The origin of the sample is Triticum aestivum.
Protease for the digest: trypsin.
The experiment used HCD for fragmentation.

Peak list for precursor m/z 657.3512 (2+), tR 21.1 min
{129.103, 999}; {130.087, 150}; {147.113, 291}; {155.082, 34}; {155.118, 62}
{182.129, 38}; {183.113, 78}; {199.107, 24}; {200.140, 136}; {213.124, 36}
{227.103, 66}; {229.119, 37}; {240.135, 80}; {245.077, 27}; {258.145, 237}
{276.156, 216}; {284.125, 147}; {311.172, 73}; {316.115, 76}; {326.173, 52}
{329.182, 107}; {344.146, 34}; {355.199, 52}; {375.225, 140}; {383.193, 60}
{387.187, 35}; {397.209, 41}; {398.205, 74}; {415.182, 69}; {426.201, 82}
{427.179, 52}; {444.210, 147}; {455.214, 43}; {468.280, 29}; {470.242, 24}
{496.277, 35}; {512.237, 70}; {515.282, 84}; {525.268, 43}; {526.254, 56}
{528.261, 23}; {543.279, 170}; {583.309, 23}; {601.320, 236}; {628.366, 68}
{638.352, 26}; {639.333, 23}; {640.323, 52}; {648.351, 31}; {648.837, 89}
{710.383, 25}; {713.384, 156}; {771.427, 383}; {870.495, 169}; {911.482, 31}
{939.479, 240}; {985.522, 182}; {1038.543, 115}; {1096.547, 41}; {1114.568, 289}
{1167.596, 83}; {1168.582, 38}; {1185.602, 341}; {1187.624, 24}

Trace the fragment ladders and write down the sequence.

Precursor m/z = 657.3512, charge = 2+, neutral mass = 1312.688 Da.

y series read C-terminus first; origin at water plus a proton (19.018):
y1 147.113: +128.095 = K
y2 276.156: +129.043 = E
y3 375.225: +99.069 = V
y5 601.320: +226.095 = a gap (could be E + P, in either order)
y7 771.427: +170.107 = a gap (could be A + V, or G + L/I, in either order)
y8 870.495: +99.068 = V
y9 985.522: +115.027 = D
y10 1114.568: +129.046 = E
y11 1185.602: +71.034 = A
Subtract the last y ion from the whole peptide (MH+): 128.09 = K

b ladder as read from the N-terminus, with a proton (1.007) as the base:
b2 200.140: +199.133 = a gap (could be A + K, in either order)
b3 329.182: +129.042 = E
b4 444.210: +115.028 = D
b5 543.279: +99.069 = V
b7 713.384: +170.105 = a gap (could be A + V, or G + L/I, in either order)
b9 939.479: +226.095 = a gap (could be E + P, in either order)
b10 1038.543: +99.064 = V
b11 1167.596: +129.053 = E
From the last b ion up to MH+ less water: 128.09 = K

The steps fix KAEDV<gap 170.105><gap 226.095>VEK, where a mass stands for residues that they leave open.

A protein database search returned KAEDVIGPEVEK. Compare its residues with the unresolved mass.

IG weighs 170.106, for the gap of 170.105.
PE weighs 226.095, for the gap of 226.095.
Whole peptide: calculated 1312.687 Da, measured 1312.688.

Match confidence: 0.99
Peak assignments: 129.103 -> y1-H2O+ | 130.087 -> y1-NH3+ | 147.113 -> y1+ | 155.082 -> int GP | 182.129 -> b2-H2O+ | 183.113 -> b2-NH3+ | 199.107 -> int PE-CO | 200.140 -> b2+ | 227.103 -> int PE | 229.119 -> int EV | 245.077 -> int ED | 258.145 -> y2-H2O+ | 276.156 -> y2+ | 284.125 -> int GPE | 311.172 -> b3-H2O+ | 316.115 -> int AED | 326.173 -> int PEV | 329.182 -> b3+ | 344.146 -> int EDV | 375.225 -> y3+ | 383.193 -> int GPEV | 397.209 -> b8-NH3++ | 415.182 -> int AEDV | 426.201 -> b4-H2O+ | 427.179 -> b4-NH3+ | 444.210 -> b4+ | 455.214 -> int PEVE | 470.242 -> b9++ | 515.282 -> a5+ | 525.268 -> b5-H2O+ | 526.254 -> b5-NH3+ | 543.279 -> b5+ | 583.309 -> y5-H2O+ | 601.320 -> y5+ | 638.352 -> b6-H2O+ | 639.333 -> b6-NH3+ | 648.351 -> parent-H2O++ | 648.837 -> parent-NH3++ | 713.384 -> b7+ | 771.427 -> y7+ | 870.495 -> y8+ | 911.482 -> a9+ | 939.479 -> b9+ | 985.522 -> y9+ | 1038.543 -> b10+ | 1096.547 -> y10-H2O+ | 1114.568 -> y10+ | 1167.596 -> b11+ | 1168.582 -> y11-NH3+ | 1185.602 -> y11+